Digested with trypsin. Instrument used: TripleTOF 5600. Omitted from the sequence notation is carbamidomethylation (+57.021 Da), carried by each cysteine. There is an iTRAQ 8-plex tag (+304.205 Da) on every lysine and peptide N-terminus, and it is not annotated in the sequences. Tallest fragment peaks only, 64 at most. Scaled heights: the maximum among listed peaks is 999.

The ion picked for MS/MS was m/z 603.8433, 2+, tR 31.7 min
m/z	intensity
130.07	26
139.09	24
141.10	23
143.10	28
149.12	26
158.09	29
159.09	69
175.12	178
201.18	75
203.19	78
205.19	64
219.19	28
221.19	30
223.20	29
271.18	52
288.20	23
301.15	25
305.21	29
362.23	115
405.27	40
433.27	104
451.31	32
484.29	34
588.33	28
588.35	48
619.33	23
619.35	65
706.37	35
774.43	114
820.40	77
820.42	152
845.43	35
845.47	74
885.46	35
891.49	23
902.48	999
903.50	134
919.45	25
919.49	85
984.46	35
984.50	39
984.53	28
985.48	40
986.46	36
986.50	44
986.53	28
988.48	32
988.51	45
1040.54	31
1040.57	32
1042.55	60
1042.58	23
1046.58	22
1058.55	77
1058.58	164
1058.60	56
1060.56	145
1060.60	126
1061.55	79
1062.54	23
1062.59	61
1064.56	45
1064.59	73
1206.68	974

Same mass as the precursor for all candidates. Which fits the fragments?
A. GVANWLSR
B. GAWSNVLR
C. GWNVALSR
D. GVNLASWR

It's B: GAWSNVLR. Matched b and y ion counts: 3 for A, 11 for B, 3 for C and 3 for D.

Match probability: 0.99
Matched peaks:
y1-NH3	158.09
Imm-W	159.09
y1	175.12
y2-NH3	271.18
y2	288.20
b1	362.23
a2	405.27
b2	433.27
y4-NH3	484.29
y5	588.35
b3	619.35
b4	706.37
y6	774.43
b5	820.42
y7	845.47
b6-NH3	902.48
b6	919.49
parent	1206.68